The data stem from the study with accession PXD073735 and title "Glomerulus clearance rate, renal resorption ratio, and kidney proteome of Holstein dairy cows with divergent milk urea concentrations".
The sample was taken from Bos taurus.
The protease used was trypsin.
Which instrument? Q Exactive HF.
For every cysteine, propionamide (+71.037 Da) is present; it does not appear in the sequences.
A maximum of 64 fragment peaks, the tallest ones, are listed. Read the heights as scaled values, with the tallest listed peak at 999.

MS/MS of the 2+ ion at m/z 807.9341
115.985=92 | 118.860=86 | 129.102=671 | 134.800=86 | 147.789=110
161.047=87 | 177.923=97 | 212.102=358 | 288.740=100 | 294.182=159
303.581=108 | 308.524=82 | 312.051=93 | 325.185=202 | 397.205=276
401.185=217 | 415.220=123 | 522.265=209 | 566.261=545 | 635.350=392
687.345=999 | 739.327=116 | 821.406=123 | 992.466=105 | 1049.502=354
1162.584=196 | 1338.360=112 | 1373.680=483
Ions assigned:
m/z 212.102: PN internal
m/z 325.185: PNL internal
m/z 397.205: ADLP internal
m/z 522.265: y4
m/z 635.350: y5
m/z 687.345: y13 2+
m/z 821.406: y7
m/z 992.466: y9
m/z 1049.502: y10
m/z 1162.584: y11
m/z 1373.680: y13
Shortlist:
* LKPNLGNGADLPSYR (0.99)
Modified residues: none
Share of listed intensity explained: 56%
Bond coverage: 7 of 14
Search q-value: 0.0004
Source protein: Nuclear migration protein nudC (NUDC, Q17QG2)
Protein positions: 160-174
Species: Bos taurus
Order not shown by the fragments: L1-K2, P3-N4, N7-G8, A9-D10, P12-R15